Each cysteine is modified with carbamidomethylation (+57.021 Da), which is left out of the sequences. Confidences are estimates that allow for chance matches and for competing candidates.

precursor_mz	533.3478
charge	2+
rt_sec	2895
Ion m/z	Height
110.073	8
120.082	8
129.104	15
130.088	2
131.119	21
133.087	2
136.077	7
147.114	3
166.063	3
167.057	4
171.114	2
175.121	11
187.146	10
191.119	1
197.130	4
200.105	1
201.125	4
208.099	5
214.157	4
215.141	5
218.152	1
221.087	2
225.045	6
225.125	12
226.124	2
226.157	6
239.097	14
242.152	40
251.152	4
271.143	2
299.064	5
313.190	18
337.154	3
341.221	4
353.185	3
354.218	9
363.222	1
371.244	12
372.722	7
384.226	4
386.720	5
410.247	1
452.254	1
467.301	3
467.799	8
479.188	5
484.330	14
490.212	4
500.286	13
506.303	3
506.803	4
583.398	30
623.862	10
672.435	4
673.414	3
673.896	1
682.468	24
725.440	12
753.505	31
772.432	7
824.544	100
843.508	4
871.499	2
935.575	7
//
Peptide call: LQAAVVLPVR (prob. 99%)
Monoisotopic mass: 1064.6706 Da | Source protein: Protein O-glucosyltransferase 3 (POGLUT3, Q7Z4H8) | Stretches of unproven order: L1-Q2, P8-V9
Peak annotations:
* 171.114 = AV internal
* 175.121 = y(1)
* 197.130 = PV internal
* 200.105 = QA internal
* 214.157 = a(2)
* 225.125 = b(2)-NH3
* 242.152 = b(2)
* 271.143 = QAA internal
* 313.190 = b(3)
* 341.221 = AAVV internal
* 354.218 = y(3)-NH3
* 371.244 = y(3)
* 384.226 = b(4)
* 467.301 = y(4)-NH3
* 484.330 = y(4)
* 583.398 = y(5)
* 682.468 = y(6)
* 753.505 = y(7)
* 824.544 = y(8)
* 935.575 = y(9)-NH3

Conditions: Sample organism: Homo sapiens. For these spectra the fragmentation method was HCD.